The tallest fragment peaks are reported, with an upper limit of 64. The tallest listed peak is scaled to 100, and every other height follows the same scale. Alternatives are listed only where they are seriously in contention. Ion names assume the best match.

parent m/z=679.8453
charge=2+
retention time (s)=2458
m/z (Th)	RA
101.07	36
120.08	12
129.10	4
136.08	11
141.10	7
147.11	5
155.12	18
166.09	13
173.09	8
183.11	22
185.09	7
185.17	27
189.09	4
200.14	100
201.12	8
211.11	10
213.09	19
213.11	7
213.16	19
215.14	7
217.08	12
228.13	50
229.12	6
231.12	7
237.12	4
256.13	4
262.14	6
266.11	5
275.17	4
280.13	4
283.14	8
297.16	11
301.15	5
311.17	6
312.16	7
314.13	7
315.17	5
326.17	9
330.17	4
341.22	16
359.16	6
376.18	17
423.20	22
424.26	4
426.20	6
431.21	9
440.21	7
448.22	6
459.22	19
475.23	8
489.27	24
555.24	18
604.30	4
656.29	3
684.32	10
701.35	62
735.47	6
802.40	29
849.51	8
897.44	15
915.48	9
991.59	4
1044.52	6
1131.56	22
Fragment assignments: 147.11 y1+ +K; 262.14 y2+ +D; 376.18 y3+ +N; 489.27 y4+ +L; 604.30 y5+ +D; 701.35 y6+ +P; 802.40 y7+ +T; 915.48 y8+ +I; 1044.52 y9+ +E; 1131.56 y10+ +S; 228.13 b2+ +NL; 315.17 b3+ +S; 129.10 y1-H2O+; 359.16 y3-NH3+; 684.32 y6-NH3+; 211.11 b2-NH3+; 297.16 b3-H2O+; 426.20 b4-H2O+; 200.14 a2+; 183.11 int. LS-H2O; 185.09 int. PD-CO; 189.09 int. SE-CO; 201.12 int. LS; 213.09 int. PD; 215.14 int. IT; 217.08 int. SE; 229.12 int. DL; 312.16 int. LSE-H2O; 314.13 int. TPD; 326.17 int. PDL; 330.17 int. LSE; 431.21 int. SEIT; 440.21 int. PDLN; 555.24 int. PDLND
Potential peptides:
- NLSEITPDLNDK (secure, 99%)
Mods: none; Molecular formula: C57H95N15O23; Mass error: +2.6 ppm; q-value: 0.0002; From protein: Elongation factor Ts (tsf, S6A8Y3); Residues: 103-114; Measured neutral mass: 1357.676 Da; Stretches of unproven order: N1-L2

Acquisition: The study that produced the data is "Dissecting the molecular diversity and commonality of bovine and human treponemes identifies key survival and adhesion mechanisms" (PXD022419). Experimental condition: organism: Treponema pedis; material: cell pellet. The proteins were cleaved with trypsin. Measurements were performed with Q Exactive as the instrument.